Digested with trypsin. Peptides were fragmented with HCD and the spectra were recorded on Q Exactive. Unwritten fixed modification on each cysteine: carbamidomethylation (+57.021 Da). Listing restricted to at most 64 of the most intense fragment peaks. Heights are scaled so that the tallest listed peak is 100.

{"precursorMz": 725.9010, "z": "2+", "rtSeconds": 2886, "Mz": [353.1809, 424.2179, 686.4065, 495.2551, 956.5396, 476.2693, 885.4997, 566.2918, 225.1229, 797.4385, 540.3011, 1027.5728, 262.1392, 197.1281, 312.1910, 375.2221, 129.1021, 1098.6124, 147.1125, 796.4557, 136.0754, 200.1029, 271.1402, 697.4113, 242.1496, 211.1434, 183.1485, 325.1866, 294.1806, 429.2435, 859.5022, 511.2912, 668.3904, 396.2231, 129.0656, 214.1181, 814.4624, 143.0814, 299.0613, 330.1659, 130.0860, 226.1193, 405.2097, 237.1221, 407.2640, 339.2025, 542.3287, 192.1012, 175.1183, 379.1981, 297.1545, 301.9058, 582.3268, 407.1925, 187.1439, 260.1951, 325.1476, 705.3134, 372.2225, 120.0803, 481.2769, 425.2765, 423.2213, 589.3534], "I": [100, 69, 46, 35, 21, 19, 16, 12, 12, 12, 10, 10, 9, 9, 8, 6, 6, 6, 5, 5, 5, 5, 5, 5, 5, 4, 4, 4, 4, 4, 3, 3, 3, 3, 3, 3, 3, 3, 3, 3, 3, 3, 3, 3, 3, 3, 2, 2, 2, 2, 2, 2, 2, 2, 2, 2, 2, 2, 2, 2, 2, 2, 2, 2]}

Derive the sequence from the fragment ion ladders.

The precursor sits at m/z 725.9010 with charge 2+, so the neutral mass is 1449.787 Da.

y series, reading in from the C-terminus, initial value water plus a proton (19.018):
y1 147.1125: +128.0947 = K
y2 262.1392: +115.0267 = D
y3 375.2221: +113.0829 = L/I
y4 476.2693: +101.0472 = T
y5 589.3534: +113.0841 = L/I
y6 686.4065: +97.0531 = P
y7 814.4624: +128.0559 = Q
y8 885.4997: +71.0373 = A
y9 956.5396: +71.0399 = A
y10 1027.5728: +71.0332 = A
y11 1098.6124: +71.0396 = A
Gap from the last y ion to MH+: 352.18 = an open gap

b series read N-terminus first; origin at a proton (1.007):
b? 225.1229: +224.1156 = an open gap
b? 353.1809: +128.0580 = Q
b? 424.2179: +71.0370 = A
b? 495.2551: +71.0372 = A
b? 566.2918: +71.0367 = A

That gives (224.1156 Da)QAAAAQPLTLDK; these steps do not settle the rest. Any L could be I.

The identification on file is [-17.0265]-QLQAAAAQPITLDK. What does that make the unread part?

224.1156 = [-17.0265]-QL (calculated 224.116)
The peptide's calculated mass is 1449.783 Da.

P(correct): 99%
Peak assignments:
b3 353.1809
b4 424.2179
y6 686.4065
b5 495.2551
y9 956.5396
y4 476.2693
y8 885.4997
b6 566.2918
b2 225.1229
y7-NH3 797.4385
internal PITLD 540.3011
y10 1027.5728
y2 262.1392
a2 197.1281
internal PIT 312.1910
y3 375.2221
y1-H2O 129.1021
y11 1098.6124
y1 147.1125
y7-H2O 796.4557
internal QA 200.1029
internal QAA 271.1402
internal LQ 242.1496
internal PI 211.1434
internal PI-CO 183.1485
a3 325.1866
internal PIT-H2O 294.1806
y6-H2O 668.3904
a4 396.2231
internal AAA 214.1181
y7 814.4624
internal AA 143.0814
internal TLD 330.1659
y1-NH3 130.0860
internal QP 226.1193
internal QPI 339.2025
internal AQP 297.1545
b4-NH3 407.1925
internal PITL 425.2765
y5 589.3534